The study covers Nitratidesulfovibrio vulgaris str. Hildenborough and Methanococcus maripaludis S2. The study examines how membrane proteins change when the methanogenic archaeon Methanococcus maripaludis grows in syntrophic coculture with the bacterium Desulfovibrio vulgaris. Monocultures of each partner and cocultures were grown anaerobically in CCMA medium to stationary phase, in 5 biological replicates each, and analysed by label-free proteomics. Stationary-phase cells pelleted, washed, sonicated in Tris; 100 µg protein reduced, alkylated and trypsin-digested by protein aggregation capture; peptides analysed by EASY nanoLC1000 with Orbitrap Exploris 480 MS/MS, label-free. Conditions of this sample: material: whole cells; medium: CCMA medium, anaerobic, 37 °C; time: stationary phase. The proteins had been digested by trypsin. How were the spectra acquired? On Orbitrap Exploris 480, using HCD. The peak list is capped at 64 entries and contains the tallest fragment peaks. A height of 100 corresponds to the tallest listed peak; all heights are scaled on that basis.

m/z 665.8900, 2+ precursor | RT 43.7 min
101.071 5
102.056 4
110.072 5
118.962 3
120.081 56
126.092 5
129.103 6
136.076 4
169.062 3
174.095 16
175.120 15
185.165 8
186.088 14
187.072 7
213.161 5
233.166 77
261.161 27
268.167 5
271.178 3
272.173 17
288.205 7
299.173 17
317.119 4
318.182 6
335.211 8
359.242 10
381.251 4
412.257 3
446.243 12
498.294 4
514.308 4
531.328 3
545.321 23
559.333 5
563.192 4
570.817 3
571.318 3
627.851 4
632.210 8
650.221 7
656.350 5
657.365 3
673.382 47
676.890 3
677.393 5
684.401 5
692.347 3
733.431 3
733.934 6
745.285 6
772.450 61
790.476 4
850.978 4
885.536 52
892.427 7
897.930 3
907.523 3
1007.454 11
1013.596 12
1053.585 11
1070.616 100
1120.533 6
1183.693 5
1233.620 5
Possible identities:
#1 FLGQLVQWAIR [very strong, 99%]
Formula: C64H99N17O14; Intensity explained: 74%; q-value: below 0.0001; Species: Nitratidesulfovibrio vulgaris; Neutral mass: 1329.765 Da; Order taken from the database: none
Assignments:
imm Q	101.071
imm F	120.081
y(1)	175.120
LV-CO internal	185.165
GQ internal	186.088
LV internal	213.161
a(2)	233.166
b(2)	261.161
y(2)-NH3	271.178
y(2)	288.205
LGQ internal	299.173
b(3)	318.182
y(3)	359.242
LGQL internal	412.257
b(4)	446.243
a(5)	531.328
y(4)	545.321
b(5)	559.333
y(5)-NH3	656.350
y(5)	673.382
y(6)	772.450
y(7)	885.536
y(8)	1013.596
y(9)-NH3	1053.585
y(9)	1070.616
y(10)	1183.693